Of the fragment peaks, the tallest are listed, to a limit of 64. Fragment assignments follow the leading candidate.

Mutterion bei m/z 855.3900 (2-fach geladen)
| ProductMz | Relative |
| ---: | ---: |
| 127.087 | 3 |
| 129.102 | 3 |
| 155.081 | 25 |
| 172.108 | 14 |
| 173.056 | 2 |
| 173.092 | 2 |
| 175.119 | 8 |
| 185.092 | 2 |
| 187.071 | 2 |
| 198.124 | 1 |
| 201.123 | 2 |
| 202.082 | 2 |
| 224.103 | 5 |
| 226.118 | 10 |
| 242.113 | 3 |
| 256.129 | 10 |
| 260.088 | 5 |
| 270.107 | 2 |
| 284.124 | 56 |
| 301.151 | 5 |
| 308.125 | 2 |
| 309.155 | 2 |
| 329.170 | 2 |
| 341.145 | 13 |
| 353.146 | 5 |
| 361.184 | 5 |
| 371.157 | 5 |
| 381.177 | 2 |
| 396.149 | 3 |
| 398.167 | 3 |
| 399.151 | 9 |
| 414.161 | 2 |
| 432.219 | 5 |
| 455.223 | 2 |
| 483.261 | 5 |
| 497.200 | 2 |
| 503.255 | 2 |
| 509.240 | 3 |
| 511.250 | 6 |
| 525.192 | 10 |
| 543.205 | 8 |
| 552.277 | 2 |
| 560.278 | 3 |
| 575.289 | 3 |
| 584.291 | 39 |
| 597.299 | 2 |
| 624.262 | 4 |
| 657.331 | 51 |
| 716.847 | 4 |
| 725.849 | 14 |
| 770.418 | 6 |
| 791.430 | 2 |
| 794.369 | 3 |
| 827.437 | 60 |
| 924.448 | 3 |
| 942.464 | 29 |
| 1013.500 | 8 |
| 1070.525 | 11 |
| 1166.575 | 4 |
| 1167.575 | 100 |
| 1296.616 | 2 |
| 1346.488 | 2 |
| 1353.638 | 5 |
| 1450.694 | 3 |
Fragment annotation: 127.087 is internal PG-CO | 155.081 is internal PG | 173.056 is b2 | 175.119 is y1 | 185.092 is internal SP | 187.071 is internal GE | 224.103 is internal GSP-H2O | 226.118 is internal PGA | 242.113 is internal GSP | 260.088 is b3 | 284.124 is internal PGE | 341.145 is internal GEPG | 361.184 is y3 | 371.157 is internal SPGE | 381.177 is internal PGEP | 396.149 is b5-H2O | 398.167 is internal PGAN[Deamidated]G | 414.161 is b5 | 432.219 is y4 | 503.255 is y5 | 511.250 is internal PGAN[Deamidated]GL | 525.192 is b6-H2O | 543.205 is b6 | 560.278 is y6 | 575.289 is y13-H2O²⁺ | 584.291 is y13²⁺ | 657.331 is y7 | 716.847 is y16-H2O²⁺ | 725.849 is y16²⁺ | 770.418 is y8 | 827.437 is y9 | 924.448 is y10-H2O | 942.464 is y10 | 1013.500 is y11 | 1070.525 is y12 | 1167.575 is y13 | 1296.616 is y14 | 1353.638 is y15 | 1450.694 is y16
Ranking:
- DGSPGEPGAN[Deamidated]GLPGAAGER: near certain
Formula: C69H108N22O29
Theoretical neutral mass: 1708.7653 Da
Protein match: Collagen type III alpha 1 chain (COL3A1, A0A8C0MYN9)
Protein positions: 467-485
Neutral mass: 1708.765 Da
Residues the ladder does not order: D1-G2, G17-E18

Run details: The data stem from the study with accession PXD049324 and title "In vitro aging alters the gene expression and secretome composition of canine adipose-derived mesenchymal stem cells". Organism: Canis lupus familiaris. Recorded for this sample: strain: adipose-derived mesenchymal stem cells; material: secretome (conditioned culture medium); health: healthy donor; medium: serum-free DMEM low glucose, 48 h; extract: TCA/deoxycholate protein precipitation, trypsin digest. The digestion used trypsin. Which instrument? Q Exactive Plus.